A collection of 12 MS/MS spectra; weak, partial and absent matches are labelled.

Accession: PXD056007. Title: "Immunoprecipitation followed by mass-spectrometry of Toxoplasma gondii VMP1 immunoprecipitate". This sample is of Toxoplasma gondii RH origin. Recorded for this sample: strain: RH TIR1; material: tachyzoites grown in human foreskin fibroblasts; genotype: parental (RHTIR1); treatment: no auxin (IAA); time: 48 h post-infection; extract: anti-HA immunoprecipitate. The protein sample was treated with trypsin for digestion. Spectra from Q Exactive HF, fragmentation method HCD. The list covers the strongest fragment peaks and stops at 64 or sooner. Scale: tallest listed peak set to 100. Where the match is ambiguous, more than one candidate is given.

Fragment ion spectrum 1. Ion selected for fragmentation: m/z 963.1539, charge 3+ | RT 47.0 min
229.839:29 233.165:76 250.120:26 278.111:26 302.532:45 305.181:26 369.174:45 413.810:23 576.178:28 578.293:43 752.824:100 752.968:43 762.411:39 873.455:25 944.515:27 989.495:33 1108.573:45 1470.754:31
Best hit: LFSSTVSQEWEKENLFAQLASWTGK at M+1
Assignment confidence: about even
Explained peaks:
229.839 29 ?
233.165 76 a2
250.120 26 ?
278.111 26 ?
302.532 45 ?
305.181 26 y3
369.174 45 ?
413.810 23 ?
576.178 28 ?
578.293 43 y5
752.824 100 ?
752.968 43 ?
762.411 39 y7
873.455 25 y8-NH3
944.515 27 ?
989.495 33 ?
1108.573 45 y10
1470.754 31 ?

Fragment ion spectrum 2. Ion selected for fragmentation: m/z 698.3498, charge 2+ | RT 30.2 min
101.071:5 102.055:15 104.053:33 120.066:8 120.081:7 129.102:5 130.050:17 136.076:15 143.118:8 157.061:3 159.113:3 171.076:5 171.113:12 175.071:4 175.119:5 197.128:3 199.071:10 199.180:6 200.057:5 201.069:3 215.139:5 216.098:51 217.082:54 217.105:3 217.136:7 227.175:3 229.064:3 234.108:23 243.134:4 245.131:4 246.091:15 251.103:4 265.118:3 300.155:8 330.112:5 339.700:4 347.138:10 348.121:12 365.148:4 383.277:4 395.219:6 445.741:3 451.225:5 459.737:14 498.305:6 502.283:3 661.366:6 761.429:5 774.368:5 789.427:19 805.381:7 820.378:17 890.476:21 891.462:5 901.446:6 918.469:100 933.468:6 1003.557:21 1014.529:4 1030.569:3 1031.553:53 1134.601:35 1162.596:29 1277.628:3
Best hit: LLRDYQELMNT
Assignment confidence: almost certain
Explained peaks:
101.071 5 imm Q
102.055 15 y1-H2O
104.053 33 imm M
120.066 8 y1
120.081 7 ?
129.102 5 ?
130.050 17 ?
136.076 15 imm Y
143.118 8 ?
157.061 3 ?
159.113 3 ?
171.076 5 ?
171.113 12 ?
175.071 4 ?
175.119 5 ?
197.128 3 ?
199.071 10 ?
199.180 6 a2
200.057 5 ?
201.069 3 ?
215.139 5 internal EL-CO
216.098 51 y2-H2O
217.082 54 y2-NH3
217.105 3 ?
217.136 7 internal LM-CO
227.175 3 b2
229.064 3 ?
234.108 23 y2
243.134 4 internal EL
245.131 4 internal LM
246.091 15 internal MN
251.103 4 ?
265.118 3 ?
300.155 8 ?
330.112 5 ?
339.700 4 ?
347.138 10 y3-H2O
348.121 12 y3-NH3
365.148 4 y3
383.277 4 b3
395.219 6 b6++
445.741 3 ?
451.225 5 b7-NH3++
459.737 14 b7++
498.305 6 b4
502.283 3 ?
661.366 6 b5
761.429 5 a6
774.368 5 ?
789.427 19 b6
805.381 7 ?
820.378 17 ?
890.476 21 a7
891.462 5 ?
901.446 6 b7-NH3
918.469 100 b7
933.468 6 ?
1003.557 21 a8
1014.529 4 b8-NH3
1030.569 3 ?
1031.553 53 b8
1134.601 35 a9
1162.596 29 b9
1277.628 3 ?

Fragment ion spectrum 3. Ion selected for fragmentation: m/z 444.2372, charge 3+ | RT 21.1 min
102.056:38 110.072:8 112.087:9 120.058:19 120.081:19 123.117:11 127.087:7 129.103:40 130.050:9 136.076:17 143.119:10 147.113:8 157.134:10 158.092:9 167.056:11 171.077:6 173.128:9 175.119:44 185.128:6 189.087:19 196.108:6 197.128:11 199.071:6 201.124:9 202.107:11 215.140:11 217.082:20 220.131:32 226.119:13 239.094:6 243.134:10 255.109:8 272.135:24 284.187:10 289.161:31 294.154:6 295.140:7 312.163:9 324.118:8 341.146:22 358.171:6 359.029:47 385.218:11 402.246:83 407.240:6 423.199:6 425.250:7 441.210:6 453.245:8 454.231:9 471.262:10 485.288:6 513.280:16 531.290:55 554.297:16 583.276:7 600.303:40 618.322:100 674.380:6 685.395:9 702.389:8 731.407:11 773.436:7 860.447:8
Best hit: [Formyl]-NSKIEISELNR
Assignment confidence: more likely than not
Next best: NS[Formyl]KIEISELNR, less likely
Explained peaks (best match):
102.056 38 imm E
110.072 8 ?
112.087 9 imm R-NH3
120.058 19 ?
120.081 19 ?
123.117 11 ?
127.087 7 ?
129.103 40 ?
130.050 9 ?
136.076 17 ?
143.119 10 ?
147.113 8 ?
157.134 10 ?
158.092 9 y1-NH3
167.056 11 ?
171.077 6 b3-NH3++
173.128 9 internal IS-CO
175.119 44 y1
185.128 6 ?
189.087 19 internal SE-CO
196.108 6 ?
197.128 11 ?
199.071 6 internal SE-H2O
201.124 9 internal IS
202.107 11 ?
215.140 11 internal IE-CO
217.082 20 internal SE
220.131 32 ?
226.119 13 ?
239.094 6 ?
243.134 10 internal IE
255.109 8 ?
272.135 24 y2-NH3
284.187 10 ?
289.161 31 y2
294.154 6 ?
295.140 7 ?
312.163 9 ?
324.118 8 ?
341.146 22 b3-NH3
358.171 6 b3
359.029 47 ?
385.218 11 y3-NH3
402.246 83 y3
407.240 6 ?
423.199 6 ?
425.250 7 ?
441.210 6 ?
453.245 8 b4-H2O
454.231 9 b4-NH3
471.262 10 b4
485.288 6 ?
513.280 16 y4-H2O
531.290 55 y4
554.297 16 ?
583.276 7 b5-NH3
600.303 40 b5
618.322 100 y5
674.380 6 ?
685.395 9 ?
702.389 8 ?
731.407 11 y6
773.436 7 ?
860.447 8 y7

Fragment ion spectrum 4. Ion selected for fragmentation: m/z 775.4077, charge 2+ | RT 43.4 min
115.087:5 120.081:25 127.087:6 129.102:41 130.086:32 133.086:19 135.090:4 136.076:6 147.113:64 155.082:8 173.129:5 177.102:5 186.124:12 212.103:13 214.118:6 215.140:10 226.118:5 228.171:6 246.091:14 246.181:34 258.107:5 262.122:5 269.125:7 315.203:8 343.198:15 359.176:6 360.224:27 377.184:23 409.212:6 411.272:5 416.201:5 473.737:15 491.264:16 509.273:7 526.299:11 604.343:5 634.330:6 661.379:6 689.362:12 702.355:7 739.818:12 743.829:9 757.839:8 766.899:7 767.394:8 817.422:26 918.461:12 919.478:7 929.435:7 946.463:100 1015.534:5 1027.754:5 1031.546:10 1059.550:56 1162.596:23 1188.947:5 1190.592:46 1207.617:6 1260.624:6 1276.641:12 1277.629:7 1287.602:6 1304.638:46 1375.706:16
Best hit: [Formyl]-LLRDYQELMNVK
Assignment confidence: highly likely
Explained peaks:
115.087 5 ?
120.081 25 ?
127.087 6 ?
129.102 41 y1-H2O
130.086 32 y1-NH3
133.086 19 ?
135.090 4 ?
136.076 6 imm Y
147.113 64 y1
155.082 8 ?
173.129 5 ?
177.102 5 ?
186.124 12 internal NV-CO
212.103 13 ?
214.118 6 internal NV
215.140 10 ?
226.118 5 ?
228.171 6 y2-H2O
246.091 14 internal MN
246.181 34 y2
258.107 5 internal QE
262.122 5 ?
269.125 7 ?
315.203 8 ?
343.198 15 y3-NH3
359.176 6 internal LMN
360.224 27 y3
377.184 23 ?
409.212 6 b6++
411.272 5 b3
416.201 5 ?
473.737 15 b7++
491.264 16 y4
509.273 7 b4-NH3
526.299 11 b4
604.343 5 y5
634.330 6 ?
661.379 6 ?
689.362 12 b5
702.355 7 b11++
739.818 12 ?
743.829 9 ?
757.839 8 ?
766.899 7 precursor-NH3++
767.394 8 precursor-NH3++ M+1
817.422 26 b6
918.461 12 ?
919.478 7 ?
929.435 7 b7-NH3
946.463 100 b7
1015.534 5 ?
1027.754 5 ?
1031.546 10 a8
1059.550 56 b8
1162.596 23 a9
1188.947 5 ?
1190.592 46 b9
1207.617 6 ?
1260.624 6 ?
1276.641 12 a10
1277.629 7 y10-H2O
1287.602 6 b10-NH3
1304.638 46 b10
1375.706 16 ?

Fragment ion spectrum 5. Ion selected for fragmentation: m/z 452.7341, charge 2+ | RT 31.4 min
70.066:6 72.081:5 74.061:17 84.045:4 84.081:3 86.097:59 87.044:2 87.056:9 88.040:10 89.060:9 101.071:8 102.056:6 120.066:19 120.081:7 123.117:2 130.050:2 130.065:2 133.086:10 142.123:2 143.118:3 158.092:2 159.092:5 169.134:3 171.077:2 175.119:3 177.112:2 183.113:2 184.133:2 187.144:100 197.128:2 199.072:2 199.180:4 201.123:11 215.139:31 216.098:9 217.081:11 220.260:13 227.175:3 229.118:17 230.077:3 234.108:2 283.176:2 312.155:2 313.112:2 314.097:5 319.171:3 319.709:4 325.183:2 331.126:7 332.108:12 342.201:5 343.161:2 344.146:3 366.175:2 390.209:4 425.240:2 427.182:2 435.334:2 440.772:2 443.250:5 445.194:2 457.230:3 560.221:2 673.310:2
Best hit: TLLDIDNT
Assignment confidence: highly likely
Explained peaks:
70.066 6 ?
72.081 5 ?
74.061 17 a1
84.045 4 ?
84.081 3 ?
86.097 59 imm L/I
87.044 2 ?
87.056 9 imm N
88.040 10 imm D
89.060 9 ?
101.071 8 ?
102.056 6 y1-H2O
120.066 19 y1
120.081 7 ?
123.117 2 ?
130.050 2 ?
130.065 2 ?
133.086 10 ?
142.123 2 ?
143.118 3 ?
158.092 2 ?
159.092 5 ?
169.134 3 ?
171.077 2 ?
175.119 3 ?
177.112 2 ?
183.113 2 ?
184.133 2 ?
187.144 100 a2
197.128 2 b2-H2O
199.072 2 ?
199.180 4 internal LL-CO
201.123 11 internal LD-CO
215.139 31 b2
216.098 9 y2-H2O
217.081 11 y2-NH3
220.260 13 ?
227.175 3 internal LL
229.118 17 internal LD
230.077 3 internal DN
234.108 2 y2
283.176 2 ?
312.155 2 ?
313.112 2 ?
314.097 5 ?
319.171 3 ?
319.709 4 ?
325.183 2 ?
331.126 7 y3-H2O
332.108 12 y3-NH3
342.201 5 internal LLD
343.161 2 internal IDN
344.146 3 internal DID
366.175 2 ?
390.209 4 ?
425.240 2 b4-H2O
427.182 2 ?
435.334 2 ?
440.772 2 ?
443.250 5 b4
445.194 2 y4-NH3
457.230 3 internal LDID
560.221 2 y5-NH3
673.310 2 y6-NH3

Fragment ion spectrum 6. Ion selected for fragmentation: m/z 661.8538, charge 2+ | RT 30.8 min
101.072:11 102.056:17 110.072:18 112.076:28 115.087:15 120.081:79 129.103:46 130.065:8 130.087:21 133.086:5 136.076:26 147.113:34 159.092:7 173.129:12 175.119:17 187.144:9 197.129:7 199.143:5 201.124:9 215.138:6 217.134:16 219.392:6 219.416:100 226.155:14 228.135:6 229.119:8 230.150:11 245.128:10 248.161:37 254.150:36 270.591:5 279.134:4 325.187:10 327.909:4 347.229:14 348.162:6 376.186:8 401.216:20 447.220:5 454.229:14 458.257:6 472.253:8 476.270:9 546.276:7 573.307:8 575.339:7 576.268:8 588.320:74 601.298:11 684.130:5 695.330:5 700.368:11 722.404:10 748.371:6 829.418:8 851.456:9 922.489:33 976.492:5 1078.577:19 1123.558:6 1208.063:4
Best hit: FPK[Formyl]AEFVEVTK
Assignment confidence: highly likely
Explained peaks:
101.072 11 ?
102.056 17 imm E
110.072 18 ?
112.076 28 ?
115.087 15 ?
120.081 79 imm F
129.103 46 y1-H2O
130.065 8 ?
130.087 21 y1-NH3
133.086 5 ?
136.076 26 ?
147.113 34 y1
159.092 7 ?
173.129 12 internal VT-CO
175.119 17 ?
187.144 9 ?
197.129 7 ?
199.143 5 ?
201.124 9 internal VT
215.138 6 ?
217.134 16 a2
219.392 6 ?
219.416 100 ?
226.155 14 internal PK[Formyl]-CO
228.135 6 internal K[Formyl]A
229.119 8 internal VE
230.150 11 y2-H2O
245.128 10 b2
248.161 37 y2
254.150 36 internal PK[Formyl]
270.591 5 ?
279.134 4 ?
325.187 10 internal PK[Formyl]A
327.909 4 ?
347.229 14 y3
348.162 6 ?
376.186 8 internal EFV
401.216 20 b3
447.220 5 ?
454.229 14 internal PK[Formyl]AE
458.257 6 y4-H2O
472.253 8 b4
476.270 9 y4
546.276 7 ?
573.307 8 a5
575.339 7 y5
576.268 8 ?
588.320 74 y10++
601.298 11 b5
684.130 5 ?
695.330 5 ?
700.368 11 internal PK[Formyl]AEFV
722.404 10 y6
748.371 6 b6
829.418 8 b7-H2O
851.456 9 y7
922.489 33 y8
976.492 5 b8
1078.577 19 y9
1123.558 6 ?
1208.063 4 ?

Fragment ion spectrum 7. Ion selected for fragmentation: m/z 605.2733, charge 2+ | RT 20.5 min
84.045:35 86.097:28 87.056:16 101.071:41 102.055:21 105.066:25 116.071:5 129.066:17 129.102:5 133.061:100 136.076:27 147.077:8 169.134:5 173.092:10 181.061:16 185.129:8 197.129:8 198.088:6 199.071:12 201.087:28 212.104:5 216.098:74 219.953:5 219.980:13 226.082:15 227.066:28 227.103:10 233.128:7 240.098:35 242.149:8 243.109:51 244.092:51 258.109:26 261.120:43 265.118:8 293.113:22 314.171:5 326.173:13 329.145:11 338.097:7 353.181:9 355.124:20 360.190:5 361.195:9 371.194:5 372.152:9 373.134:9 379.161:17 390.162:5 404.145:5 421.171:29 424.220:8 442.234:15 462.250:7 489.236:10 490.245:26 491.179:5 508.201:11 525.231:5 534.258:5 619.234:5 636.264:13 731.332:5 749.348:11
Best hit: SQYEQLAEQN
Assignment confidence: almost certain
Explained peaks:
84.045 35 imm E-H2O
86.097 28 imm L/I
87.056 16 imm N
101.071 41 imm Q
102.055 21 imm E
105.066 25 ?
116.071 5 ?
129.066 17 ?
129.102 5 ?
133.061 100 y1
136.076 27 imm Y
147.077 8 ?
169.134 5 ?
173.092 10 ?
181.061 16 ?
185.129 8 ?
197.129 8 ?
198.088 6 b2-H2O
199.071 12 b2-NH3
201.087 28 ?
212.104 5 ?
216.098 74 b2
219.953 5 ?
219.980 13 ?
226.082 15 ?
227.066 28 ?
227.103 10 ?
233.128 7 ?
240.098 35 ?
242.149 8 ?
243.109 51 y2-H2O
244.092 51 y2-NH3
258.109 26 ?
261.120 43 y2
265.118 8 ?
293.113 22 ?
314.171 5 internal LAE
326.173 13 ?
329.145 11 internal AEQ
338.097 7 ?
353.181 9 internal EQL-H2O
355.124 20 ?
360.190 5 ?
361.195 9 ?
371.194 5 internal EQL
372.152 9 y3-H2O
373.134 9 y3-NH3
379.161 17 b3
390.162 5 y3
404.145 5 ?
421.171 29 internal QYE
424.220 8 ?
442.234 15 ?
462.250 7 ?
489.236 10 ?
490.245 26 ?
491.179 5 b4-NH3
508.201 11 b4
525.231 5 ?
534.258 5 internal YEQL
619.234 5 b5-NH3
636.264 13 b5
731.332 5 b6-H2O
749.348 11 b6

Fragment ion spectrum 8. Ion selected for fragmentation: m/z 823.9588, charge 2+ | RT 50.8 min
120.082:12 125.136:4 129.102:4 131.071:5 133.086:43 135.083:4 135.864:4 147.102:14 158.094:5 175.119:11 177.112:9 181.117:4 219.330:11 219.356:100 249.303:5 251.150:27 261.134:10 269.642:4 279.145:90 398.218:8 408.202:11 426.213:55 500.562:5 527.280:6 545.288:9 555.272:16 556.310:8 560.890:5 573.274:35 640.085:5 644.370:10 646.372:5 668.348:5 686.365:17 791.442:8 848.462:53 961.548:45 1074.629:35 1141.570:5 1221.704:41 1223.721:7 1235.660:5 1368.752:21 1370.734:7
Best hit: [Formyl]-LHFFLIGFAPLTSR
Assignment confidence: highly likely
Explained peaks:
120.082 12 imm F
125.136 4 ?
129.102 4 ?
131.071 5 ?
133.086 43 ?
135.083 4 ?
135.864 4 ?
147.102 14 ?
158.094 5 y1-NH3
175.119 11 y1
177.112 9 ?
181.117 4 ?
219.330 11 ?
219.356 100 ?
249.303 5 ?
251.150 27 a2
261.134 10 b2-H2O
269.642 4 ?
279.145 90 b2
398.218 8 a3
408.202 11 b3-H2O
426.213 55 b3
500.562 5 ?
527.280 6 ?
545.288 9 internal HFFL
555.272 16 b4-H2O
556.310 8 y5-NH3
560.890 5 ?
573.274 35 ?
640.085 5 ?
644.370 10 y6
646.372 5 ?
668.348 5 b5-H2O
686.365 17 b5
791.442 8 y7
848.462 53 y8
961.548 45 y9
1074.629 35 y10
1141.570 5 ?
1221.704 41 y11
1223.721 7 ?
1235.660 5 ?
1368.752 21 ?
1370.734 7 ?

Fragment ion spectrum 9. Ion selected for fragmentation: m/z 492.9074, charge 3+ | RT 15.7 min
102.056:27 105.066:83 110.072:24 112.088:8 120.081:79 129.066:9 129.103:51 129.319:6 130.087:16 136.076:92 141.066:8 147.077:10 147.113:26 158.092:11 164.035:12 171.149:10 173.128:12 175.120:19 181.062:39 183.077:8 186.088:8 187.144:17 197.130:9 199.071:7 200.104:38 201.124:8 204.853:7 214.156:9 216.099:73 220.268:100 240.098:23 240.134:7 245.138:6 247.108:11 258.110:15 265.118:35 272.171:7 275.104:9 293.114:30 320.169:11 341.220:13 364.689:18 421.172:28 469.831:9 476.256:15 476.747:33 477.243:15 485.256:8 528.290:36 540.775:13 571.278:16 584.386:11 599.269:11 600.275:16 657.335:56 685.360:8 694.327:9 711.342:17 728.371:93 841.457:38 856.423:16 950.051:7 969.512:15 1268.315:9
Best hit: SQYEQLAEQN[Ammonia-loss]RK
Assignment confidence: about even
Next best: SQYEQLAEQ[Ammonia-loss]NRK, less likely
Explained peaks (best match):
102.056 27 imm E
105.066 83 ?
110.072 24 ?
112.088 8 imm R-NH3
120.081 79 ?
129.066 9 ?
129.103 51 y1-H2O
129.319 6 ?
130.087 16 y1-NH3
136.076 92 imm Y
141.066 8 ?
147.077 10 ?
147.113 26 y1
158.092 11 ?
164.035 12 ?
171.149 10 ?
173.128 12 ?
175.120 19 ?
181.062 39 ?
183.077 8 ?
186.088 8 ?
187.144 17 ?
197.130 9 ?
199.071 7 b2-NH3
200.104 38 ?
201.124 8 ?
204.853 7 ?
214.156 9 ?
216.099 73 b2
220.268 100 ?
240.098 23 ?
240.134 7 ?
245.138 6 ?
247.108 11 ?
258.110 15 ?
265.118 35 ?
272.171 7 ?
275.104 9 ?
293.114 30 ?
320.169 11 y5-H2O++
341.220 13 ?
364.689 18 y6++
421.172 28 internal QYE
469.831 9 ?
476.256 15 y8-H2O++
476.747 33 y8-NH3++
477.243 15 ?
485.256 8 y8++
528.290 36 y4
540.775 13 y9-H2O++
571.278 16 ?
584.386 11 ?
599.269 11 ?
600.275 16 ?
657.335 56 y5
685.360 8 ?
694.327 9 ?
711.342 17 y6-NH3
728.371 93 y6
841.457 38 y7
856.423 16 ?
950.051 7 ?
969.512 15 y8
1268.315 9 ?

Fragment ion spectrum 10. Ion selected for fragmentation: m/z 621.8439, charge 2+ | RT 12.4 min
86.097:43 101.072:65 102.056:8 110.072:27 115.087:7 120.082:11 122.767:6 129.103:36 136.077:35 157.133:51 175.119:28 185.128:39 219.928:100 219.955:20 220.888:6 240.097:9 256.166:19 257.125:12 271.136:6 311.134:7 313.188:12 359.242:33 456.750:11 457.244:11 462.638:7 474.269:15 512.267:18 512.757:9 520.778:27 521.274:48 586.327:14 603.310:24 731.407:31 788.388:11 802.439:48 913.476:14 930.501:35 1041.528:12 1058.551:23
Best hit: ALQQAKEDLAR
Assignment confidence: almost certain
Explained peaks:
86.097 43 imm L/I
101.072 65 imm Q
102.056 8 imm E
110.072 27 ?
115.087 7 ?
120.082 11 ?
122.767 6 ?
129.103 36 ?
136.077 35 ?
157.133 51 a2
175.119 28 y1
185.128 39 b2
219.928 100 ?
219.955 20 ?
220.888 6 ?
240.097 9 ?
256.166 19 ?
257.125 12 internal QQ
271.136 6 ?
311.134 7 ?
313.188 12 b3
359.242 33 y3
456.750 11 y8-H2O++
457.244 11 y4-NH3
462.638 7 ?
474.269 15 y4
512.267 18 ?
512.757 9 ?
520.778 27 y9-H2O++
521.274 48 y9-NH3++
586.327 14 y10++
603.310 24 y5
731.407 31 y6
788.388 11 ?
802.439 48 y7
913.476 14 y8-NH3
930.501 35 y8
1041.528 12 y9-NH3
1058.551 23 y9

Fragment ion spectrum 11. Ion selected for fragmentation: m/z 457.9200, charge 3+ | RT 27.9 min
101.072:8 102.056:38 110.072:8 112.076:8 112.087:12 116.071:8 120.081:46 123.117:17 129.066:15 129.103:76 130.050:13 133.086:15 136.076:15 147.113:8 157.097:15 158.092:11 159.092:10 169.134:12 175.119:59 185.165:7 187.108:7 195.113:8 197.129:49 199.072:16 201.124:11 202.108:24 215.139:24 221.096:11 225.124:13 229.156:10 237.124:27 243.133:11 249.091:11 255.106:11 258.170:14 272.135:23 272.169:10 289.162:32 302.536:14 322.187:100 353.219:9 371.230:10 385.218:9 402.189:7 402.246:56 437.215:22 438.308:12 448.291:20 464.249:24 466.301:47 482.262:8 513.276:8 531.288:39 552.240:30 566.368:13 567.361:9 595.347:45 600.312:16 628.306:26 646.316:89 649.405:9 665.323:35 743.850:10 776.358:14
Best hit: EIKIEIS[Formyl]ELNR
Assignment confidence: highly likely
Explained peaks:
101.072 8 ?
102.056 38 a1
110.072 8 ?
112.076 8 ?
112.087 12 imm R-NH3
116.071 8 ?
120.081 46 ?
123.117 17 ?
129.066 15 ?
129.103 76 ?
130.050 13 ?
133.086 15 ?
136.076 15 ?
147.113 8 ?
157.097 15 ?
158.092 11 y1-NH3
159.092 10 ?
169.134 12 ?
175.119 59 y1
185.165 7 ?
187.108 7 ?
195.113 8 ?
197.129 49 ?
199.072 16 ?
201.124 11 ?
202.108 24 ?
215.139 24 a2
221.096 11 ?
225.124 13 b2-H2O
229.156 10 ?
237.124 27 ?
243.133 11 b2
249.091 11 ?
255.106 11 ?
258.170 14 ?
272.135 23 y2-NH3
272.169 10 ?
289.162 32 y2
302.536 14 ?
322.187 100 ?
353.219 9 b3-H2O
371.230 10 b3
385.218 9 y3-NH3
402.189 7 ?
402.246 56 y3
437.215 22 ?
438.308 12 ?
448.291 20 ?
464.249 24 ?
466.301 47 b4-H2O
482.262 8 ?
513.276 8 y4-H2O
531.288 39 y4
552.240 30 ?
566.368 13 ?
567.361 9 ?
595.347 45 b5-H2O
600.312 16 ?
628.306 26 y5-H2O
646.316 89 y5
649.405 9 ?
665.323 35 ?
743.850 10 ?
776.358 14 ?

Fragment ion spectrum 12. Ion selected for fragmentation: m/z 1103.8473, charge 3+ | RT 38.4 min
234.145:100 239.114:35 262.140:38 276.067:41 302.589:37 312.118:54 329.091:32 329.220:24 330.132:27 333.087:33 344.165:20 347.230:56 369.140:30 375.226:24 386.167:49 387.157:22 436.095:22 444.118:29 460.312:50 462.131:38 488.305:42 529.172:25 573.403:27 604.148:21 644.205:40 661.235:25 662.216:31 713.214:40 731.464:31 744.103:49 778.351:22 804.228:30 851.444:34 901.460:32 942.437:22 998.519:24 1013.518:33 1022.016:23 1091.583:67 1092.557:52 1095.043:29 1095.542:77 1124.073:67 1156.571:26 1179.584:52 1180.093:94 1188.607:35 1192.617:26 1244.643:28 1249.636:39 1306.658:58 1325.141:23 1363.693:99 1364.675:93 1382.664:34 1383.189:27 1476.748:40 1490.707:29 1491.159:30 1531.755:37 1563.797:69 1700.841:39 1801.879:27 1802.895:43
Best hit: EAEGC[Carbamidomethyl]DC[Carbamidomethyl]LQGFQITHSLGGGTGS[Formyl]GMGTLLISK
Assignment confidence: more likely than not
Explained peaks:
234.145 100 y2
239.114 35 internal TH
262.140 38 ?
276.067 41 internal C[Carbamidomethyl]D
302.589 37 ?
312.118 54 b3-H2O
329.091 32 ?
329.220 24 y3-H2O
330.132 27 b3
333.087 33 internal GC[Carbamidomethyl]D
344.165 20 ?
347.230 56 y3
369.140 30 b4-H2O
375.226 24 ?
386.167 49 ?
387.157 22 b4
436.095 22 internal C[Carbamidomethyl]DC[Carbamidomethyl]
444.118 29 ?
460.312 50 y4
462.131 38 internal EGC[Carbamidomethyl]D
488.305 42 ?
529.172 25 b5-H2O
573.403 27 y5
604.148 21 ?
644.205 40 b6-H2O
661.235 25 ?
662.216 31 b6
713.214 40 ?
731.464 31 y7
744.103 49 ?
778.351 22 ?
804.228 30 b7-H2O
851.444 34 ?
901.460 32 y19++
942.437 22 ?
998.519 24 ?
1013.518 33 y21-NH3++
1022.016 23 y21++
1091.583 67 y11
1092.557 52 ?
1095.043 29 ?
1095.542 77 ?
1124.073 67 y23++
1156.571 26 ?
1179.584 52 y24-NH3++
1180.093 94 y24-NH3++ M+1
1188.607 35 ?
1192.617 26 y12
1244.643 28 y25++
1249.636 39 y13
1306.658 58 y14
1325.141 23 ?
1363.693 99 y15
1364.675 93 ?
1382.664 34 ?
1383.189 27 ?
1476.748 40 y16
1490.707 29 y29++
1491.159 30 ?
1531.755 37 ?
1563.797 69 y17
1700.841 39 y18
1801.879 27 y19
1802.895 43 y19 M+1